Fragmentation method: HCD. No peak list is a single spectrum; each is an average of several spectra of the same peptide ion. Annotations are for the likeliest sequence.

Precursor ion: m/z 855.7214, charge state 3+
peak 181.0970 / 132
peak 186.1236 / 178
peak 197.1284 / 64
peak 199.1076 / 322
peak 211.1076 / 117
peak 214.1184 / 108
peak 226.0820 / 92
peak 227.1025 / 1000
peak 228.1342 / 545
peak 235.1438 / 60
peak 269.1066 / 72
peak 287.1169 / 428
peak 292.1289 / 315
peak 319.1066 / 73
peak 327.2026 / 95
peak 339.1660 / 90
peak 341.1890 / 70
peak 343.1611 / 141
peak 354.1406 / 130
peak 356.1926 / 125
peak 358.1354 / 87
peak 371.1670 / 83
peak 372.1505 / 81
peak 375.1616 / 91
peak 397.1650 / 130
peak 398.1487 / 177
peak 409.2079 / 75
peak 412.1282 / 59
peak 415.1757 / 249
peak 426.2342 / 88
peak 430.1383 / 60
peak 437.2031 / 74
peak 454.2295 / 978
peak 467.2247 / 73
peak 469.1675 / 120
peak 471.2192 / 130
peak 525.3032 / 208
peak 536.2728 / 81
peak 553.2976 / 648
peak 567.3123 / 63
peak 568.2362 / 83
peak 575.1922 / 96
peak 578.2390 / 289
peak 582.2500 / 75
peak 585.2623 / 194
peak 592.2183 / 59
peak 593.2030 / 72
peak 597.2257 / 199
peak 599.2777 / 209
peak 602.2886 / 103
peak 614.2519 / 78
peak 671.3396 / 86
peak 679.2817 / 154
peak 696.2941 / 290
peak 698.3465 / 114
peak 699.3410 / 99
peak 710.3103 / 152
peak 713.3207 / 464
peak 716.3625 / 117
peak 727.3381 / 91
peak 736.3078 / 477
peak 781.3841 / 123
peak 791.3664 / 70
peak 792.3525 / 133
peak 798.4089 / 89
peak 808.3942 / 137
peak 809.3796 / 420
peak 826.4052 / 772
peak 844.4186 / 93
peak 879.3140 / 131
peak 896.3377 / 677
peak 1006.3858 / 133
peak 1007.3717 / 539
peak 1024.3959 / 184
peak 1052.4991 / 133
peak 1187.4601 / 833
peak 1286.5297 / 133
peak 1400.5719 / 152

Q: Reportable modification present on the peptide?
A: Yes, carbamidomethylation on C15.

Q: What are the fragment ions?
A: {"y(2) +MH": 287.1169, "y(3) +Q": 415.1757, "y(4) +Y": 578.2390, "y(5) +T": 679.2817, "y(6) +G": 736.3078, "y(7) +C[Carbamidomethyl]": 896.3377, "y(8) +Q": 1024.3959, "y(9) +Y": 1187.4601, "y(10) +V": 1286.5297, "y(11) +N": 1400.5719, "b(2) +VQ": 228.1342, "b(3) +D": 343.1611, "b(4) +Q": 471.2192, "b(5) +N": 585.2623, "b(6) +Q": 713.3207, "b(7) +I": 826.4052, "b(9) +PE": 1052.4991, "y(2)-18": 269.1066, "y(3)-18": 397.1650, "y(3)-17": 398.1487, "y(7)-17": 879.3140, "y(8)-18": 1006.3858, "y(8)-17": 1007.3717, "b(2)-17": 211.1076, "b(5)-17": 568.2362, "b(6)-17": 696.2941, "b(7)-18": 808.3942, "b(7)-17": 809.3796, "a(7)": 798.4089, "NV-28 internal": 186.1236, "PE-28 internal": 199.1076, "NV internal": 214.1184, "PE internal": 227.1025, "YQ internal": 292.1289, "C[Carbamidomethyl]GT internal": 319.1066, "LNV internal": 327.2026, "NQI internal": 356.1926, "DQN internal": 358.1354, "QNQ internal": 371.1670, "QDQ internal": 372.1505, "PELN internal": 454.2295, "PELNV internal": 553.2976, "PELNVY internal": 716.3625}

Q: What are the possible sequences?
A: VQDQNQIPELNVYQC[Carbamidomethyl]GTYQMH
Reliability: 99%

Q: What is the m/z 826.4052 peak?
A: The identity of the m/z 826.4052 peak is b(7): the first 7 residues (VQDQNQI), charge 1+.

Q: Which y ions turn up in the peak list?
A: y2, y3, y4, y5, y6, y7, y8, y9, y10 and y11.